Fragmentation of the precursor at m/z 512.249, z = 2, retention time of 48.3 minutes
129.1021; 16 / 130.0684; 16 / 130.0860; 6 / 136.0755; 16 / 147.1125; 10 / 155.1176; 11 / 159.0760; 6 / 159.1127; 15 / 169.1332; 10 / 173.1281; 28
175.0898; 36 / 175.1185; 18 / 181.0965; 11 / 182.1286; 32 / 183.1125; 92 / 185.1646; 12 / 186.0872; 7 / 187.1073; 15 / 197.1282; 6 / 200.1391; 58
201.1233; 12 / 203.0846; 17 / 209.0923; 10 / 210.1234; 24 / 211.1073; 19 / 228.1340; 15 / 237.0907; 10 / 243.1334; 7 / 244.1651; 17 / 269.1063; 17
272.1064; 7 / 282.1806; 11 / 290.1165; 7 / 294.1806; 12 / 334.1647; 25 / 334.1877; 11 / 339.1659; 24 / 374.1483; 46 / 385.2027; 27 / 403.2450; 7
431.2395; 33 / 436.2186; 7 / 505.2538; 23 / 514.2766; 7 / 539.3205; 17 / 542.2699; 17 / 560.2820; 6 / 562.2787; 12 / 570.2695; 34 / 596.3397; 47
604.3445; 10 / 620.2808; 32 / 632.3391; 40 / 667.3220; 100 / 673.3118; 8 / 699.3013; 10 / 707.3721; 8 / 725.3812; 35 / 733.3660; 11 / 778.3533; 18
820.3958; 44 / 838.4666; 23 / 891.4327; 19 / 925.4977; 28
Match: QVEPPVHMS
Probability correct: 0.99
Cleavages seen: 5 of 8; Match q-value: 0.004; Source protein: Uncharacterized protein (AXG93_773s1860, A0A176WCI0); Measured neutral mass: 1022.483 Da; Cleavage: one end was not made by the enzyme; Residues whose order the peaks leave open: Q1-V2, P5-V6, M8-S9
Peak identities: y2 237.0907, y3 374.1483, y5 570.2695, y6 667.3220, y6 2+ 334.1647, b2 228.1340, y7-H2O 778.3533, b2-H2O 210.1234, b2-NH3 211.1073, b3-H2O 339.1659, b4-H2O 436.2186, b6-H2O 632.3391, b7-H2O 2+ 385.2027, a2 200.1391, internal PPV 294.1806, internal PVH 334.1877, internal PPVH 431.2395, internal PPVHM 562.2787

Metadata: Derived from Marchantia polymorpha. Proteolysis: trypsin. MS instrument: Orbitrap Exploris 480 | fragmentation: HCD.